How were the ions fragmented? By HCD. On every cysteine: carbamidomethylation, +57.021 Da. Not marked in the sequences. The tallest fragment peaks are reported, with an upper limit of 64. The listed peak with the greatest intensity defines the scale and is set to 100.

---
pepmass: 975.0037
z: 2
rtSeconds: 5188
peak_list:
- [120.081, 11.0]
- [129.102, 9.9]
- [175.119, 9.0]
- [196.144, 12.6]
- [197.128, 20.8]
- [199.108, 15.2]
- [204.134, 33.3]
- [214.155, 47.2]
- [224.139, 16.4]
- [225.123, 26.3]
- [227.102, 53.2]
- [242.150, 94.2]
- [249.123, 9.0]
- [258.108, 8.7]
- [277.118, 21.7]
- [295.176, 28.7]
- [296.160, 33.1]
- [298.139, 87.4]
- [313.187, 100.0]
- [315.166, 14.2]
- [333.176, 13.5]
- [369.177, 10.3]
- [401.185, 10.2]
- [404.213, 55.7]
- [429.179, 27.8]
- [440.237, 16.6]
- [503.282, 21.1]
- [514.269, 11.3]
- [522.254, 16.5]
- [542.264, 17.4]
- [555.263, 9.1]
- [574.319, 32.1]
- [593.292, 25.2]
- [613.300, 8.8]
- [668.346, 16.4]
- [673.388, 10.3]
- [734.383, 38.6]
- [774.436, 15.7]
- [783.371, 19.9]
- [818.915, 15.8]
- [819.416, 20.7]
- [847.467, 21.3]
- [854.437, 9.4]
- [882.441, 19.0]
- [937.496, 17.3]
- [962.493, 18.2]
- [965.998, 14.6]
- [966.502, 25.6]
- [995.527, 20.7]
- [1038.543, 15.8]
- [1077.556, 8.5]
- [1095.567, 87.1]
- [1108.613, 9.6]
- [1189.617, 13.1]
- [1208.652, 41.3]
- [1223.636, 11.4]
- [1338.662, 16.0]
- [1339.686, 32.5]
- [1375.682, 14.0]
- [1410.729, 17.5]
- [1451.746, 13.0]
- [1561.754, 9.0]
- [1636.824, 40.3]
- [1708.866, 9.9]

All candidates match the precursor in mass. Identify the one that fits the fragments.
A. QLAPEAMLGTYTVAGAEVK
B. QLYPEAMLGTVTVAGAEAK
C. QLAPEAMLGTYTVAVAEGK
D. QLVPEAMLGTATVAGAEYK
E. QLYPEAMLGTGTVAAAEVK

C.

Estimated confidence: confident, 99%
Explained peaks: 204.134: y2 | 333.176: y3 | 404.213: y4 | 503.282: y5 | 574.319: y6 | 673.388: y7 | 774.436: y8 | 937.496: y9 | 1038.543: y10 | 1095.567: y11 | 1208.652: y12 | 1339.686: y13 | 1410.729: y14 | 1636.824: y16 | 818.915: y16^2+ | 242.150: b2 | 313.187: b3 | 854.437: b8 | 1375.682: b13 | 129.102: y1-H2O | 315.166: y3-H2O | 1077.556: y11-H2O | 224.139: b2-H2O | 225.123: b2-NH3 | 295.176: b3-H2O | 296.160: b3-NH3 | 522.254: b5-NH3 | 593.292: b6-NH3 | 214.155: a2 | 965.998: precursor-H2O^2+ | 199.108: int PE-CO | 227.102: int PE | 258.108: int AEG | 298.139: int APE | 369.177: int APEA | 429.179: int PEAM | 542.264: int PEAML | 819.416: y16^2+ iso1 | 966.502: precursor-H2O^2+ iso1